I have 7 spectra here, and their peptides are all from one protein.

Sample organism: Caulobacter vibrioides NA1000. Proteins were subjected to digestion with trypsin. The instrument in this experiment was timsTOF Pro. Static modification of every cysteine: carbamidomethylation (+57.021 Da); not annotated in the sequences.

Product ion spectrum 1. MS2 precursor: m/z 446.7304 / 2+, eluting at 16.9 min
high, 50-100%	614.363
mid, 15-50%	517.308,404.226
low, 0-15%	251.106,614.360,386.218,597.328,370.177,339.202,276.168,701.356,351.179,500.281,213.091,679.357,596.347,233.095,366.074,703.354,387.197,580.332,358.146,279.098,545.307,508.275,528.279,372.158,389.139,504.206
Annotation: y2 276.168; y3 404.226; y4 517.308; y5 614.363; b2 279.098; y3-H2O 386.218; y3-NH3 387.197; y4-NH3 500.281; y5-H2O 596.347; a2 251.106; int(PIQ) 339.202
Peptide call: DYPIQTR 99%

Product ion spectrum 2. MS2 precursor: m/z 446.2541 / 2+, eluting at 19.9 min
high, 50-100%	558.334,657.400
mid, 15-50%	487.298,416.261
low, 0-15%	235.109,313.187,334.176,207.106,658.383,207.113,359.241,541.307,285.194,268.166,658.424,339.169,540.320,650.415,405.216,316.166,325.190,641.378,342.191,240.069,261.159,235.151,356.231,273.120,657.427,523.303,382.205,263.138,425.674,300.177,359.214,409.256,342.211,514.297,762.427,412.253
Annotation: y3 359.241; y4 416.261; y5 487.298; y6 558.334; y7 657.400; b2 235.109; b3 334.176; b4 405.216; y3-NH3 342.211; y6-NH3 541.307; b3-H2O 316.166; a2 207.113; int(YV) 263.138; int(AAGL) 313.187
Peptide call: AYVAAGLAR 99%

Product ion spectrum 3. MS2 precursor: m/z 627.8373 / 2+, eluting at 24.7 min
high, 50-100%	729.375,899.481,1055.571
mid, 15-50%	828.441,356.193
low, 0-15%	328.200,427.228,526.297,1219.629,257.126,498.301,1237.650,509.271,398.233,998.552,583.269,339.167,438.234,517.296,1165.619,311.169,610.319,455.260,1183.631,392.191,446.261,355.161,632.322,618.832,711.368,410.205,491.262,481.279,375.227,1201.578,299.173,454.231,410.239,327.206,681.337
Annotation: y3 375.227; y4 446.261; y5 517.296; y6 632.322; y7 729.375; y8 828.441; y9 899.481; y10 998.552; y11 1055.571; y12 1183.631; b3 257.126; b4 356.193; b5 427.228; b6 526.297; y7-H2O 711.368; y10-NH3++ 491.262; y12-H2O 1165.619; b4-NH3 339.167; b5-NH3 410.205; b6-NH3 509.271; a6 498.301; prec-H2O++ 618.832; int(PDAA) 355.161; int(PDAAID) 583.269
Peptide call: AQGVAVPDAAIDK 99%

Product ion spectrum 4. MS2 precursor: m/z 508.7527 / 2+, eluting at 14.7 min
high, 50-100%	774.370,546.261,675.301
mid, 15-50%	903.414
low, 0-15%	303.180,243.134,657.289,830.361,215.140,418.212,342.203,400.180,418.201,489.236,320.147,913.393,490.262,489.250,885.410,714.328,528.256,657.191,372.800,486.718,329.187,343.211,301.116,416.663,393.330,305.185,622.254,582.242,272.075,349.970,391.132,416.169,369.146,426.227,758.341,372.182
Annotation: y3 303.180; y4 418.201; y5 489.236; y6 546.261; y7 675.301; y8 774.370; y9 903.414; b2 243.134; b3 342.203; b7 714.328; y6-H2O 528.256; y7-H2O 657.289; y9-H2O 885.410; a2 215.140; int(GADG) 301.116
Peptide call: LEVEGADGAR 99%

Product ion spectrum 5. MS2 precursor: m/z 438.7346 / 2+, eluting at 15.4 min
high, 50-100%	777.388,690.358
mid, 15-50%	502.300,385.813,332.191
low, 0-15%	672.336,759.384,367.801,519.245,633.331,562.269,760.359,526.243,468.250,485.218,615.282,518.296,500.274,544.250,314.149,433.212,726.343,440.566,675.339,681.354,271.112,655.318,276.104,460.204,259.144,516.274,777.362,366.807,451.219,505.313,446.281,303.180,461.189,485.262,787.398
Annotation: y3 332.191; y5 502.300; y6 633.331; y7 690.358; y8 777.388; y8-H2O 759.384; y8-NH3 760.359
Peptide call: VSGMGLGQK 99%

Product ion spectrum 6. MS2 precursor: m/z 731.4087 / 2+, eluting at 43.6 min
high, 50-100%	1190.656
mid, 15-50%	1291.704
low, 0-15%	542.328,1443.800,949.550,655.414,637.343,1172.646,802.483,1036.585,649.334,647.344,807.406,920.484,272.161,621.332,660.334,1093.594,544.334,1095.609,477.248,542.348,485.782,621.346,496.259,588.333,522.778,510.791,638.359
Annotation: y6 542.328; y7 655.414; y8 802.483; y9 949.550; y10 1036.585; y11 1093.594; y12 1190.656; y13 1291.704; b3 272.161; b7 660.334; b8 807.406; b9 920.484; y12-H2O 1172.646; y13-H2O++ 637.343; int(PGSFFL) 649.334
Peptide call: AVTPGSFFLPGAVAK 99%

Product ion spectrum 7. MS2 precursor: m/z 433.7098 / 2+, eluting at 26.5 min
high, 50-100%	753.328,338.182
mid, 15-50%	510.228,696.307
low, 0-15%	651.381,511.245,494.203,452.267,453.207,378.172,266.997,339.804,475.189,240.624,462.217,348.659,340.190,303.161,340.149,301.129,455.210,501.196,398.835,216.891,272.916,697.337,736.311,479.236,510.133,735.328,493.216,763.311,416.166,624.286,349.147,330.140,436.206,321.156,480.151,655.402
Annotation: y2 338.182; y3 453.207; y4 510.228; y5 696.307; y5++ 348.659; y6 753.328; y2-NH3 321.156; int(GWG) 301.129
Peptide call: LGWGDYR 99%

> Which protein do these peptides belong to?
Alpha2 macroglobulin domain-containing extracellular protein (CCNA_03686, A0A0H3CDR9).